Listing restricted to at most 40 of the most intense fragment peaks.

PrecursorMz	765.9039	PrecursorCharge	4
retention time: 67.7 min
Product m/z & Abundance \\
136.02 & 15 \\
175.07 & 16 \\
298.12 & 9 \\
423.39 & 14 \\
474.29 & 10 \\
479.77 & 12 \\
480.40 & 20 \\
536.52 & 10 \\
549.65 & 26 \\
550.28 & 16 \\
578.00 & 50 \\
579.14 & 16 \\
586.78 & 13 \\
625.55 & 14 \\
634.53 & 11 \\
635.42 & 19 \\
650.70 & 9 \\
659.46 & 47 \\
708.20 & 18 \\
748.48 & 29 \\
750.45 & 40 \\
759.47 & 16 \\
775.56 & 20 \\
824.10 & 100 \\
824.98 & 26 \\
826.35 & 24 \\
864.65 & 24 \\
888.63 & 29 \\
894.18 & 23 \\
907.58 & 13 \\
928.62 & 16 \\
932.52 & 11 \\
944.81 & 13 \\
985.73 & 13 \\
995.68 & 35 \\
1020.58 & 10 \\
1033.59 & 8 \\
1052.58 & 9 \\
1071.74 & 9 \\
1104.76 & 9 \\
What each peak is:
175.07 y1
775.56 y14++
824.10 y15++
888.63 y16++
944.81 y17++
995.68 y18++
136.02 b2++
635.42 b5
748.48 b6
423.39 b7++
479.77 b8++
1071.74 b9
536.52 b9++
708.20 b12++
578.00 b10-H2O++
1033.59 b19-H2O++
586.78 b10++ or y16-H2O+++
Possible sequences: {"LRVEHLPLLTIEPPSDSSVELSDRSDR": "90%"}
Modifications: none
Calculated mass: 3059.5887 Da
Explained intensity: 50%
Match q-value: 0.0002
Protein match: IQ motif and SEC7 domain-containing protein 1 (Iqsec1, Q8R0S2)
Location: 370-396
Observed mass: 3059.586 Da

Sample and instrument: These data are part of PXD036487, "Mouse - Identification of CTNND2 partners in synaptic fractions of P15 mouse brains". The sample material stems from Mus musculus. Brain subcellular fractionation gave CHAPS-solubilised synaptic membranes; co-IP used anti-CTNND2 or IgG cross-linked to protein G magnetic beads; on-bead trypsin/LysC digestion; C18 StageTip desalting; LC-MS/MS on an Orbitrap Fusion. The sample: strain: Swiss; material: brain synaptic membrane fraction; time: postnatal day 15. The peptides come from proteins digested with trypsin. Tandem mass spectra were obtained on Orbitrap Fusion by means of HCD fragmentation. Low-resolution MS/MS; allow 0.5 m/z on fragment masses.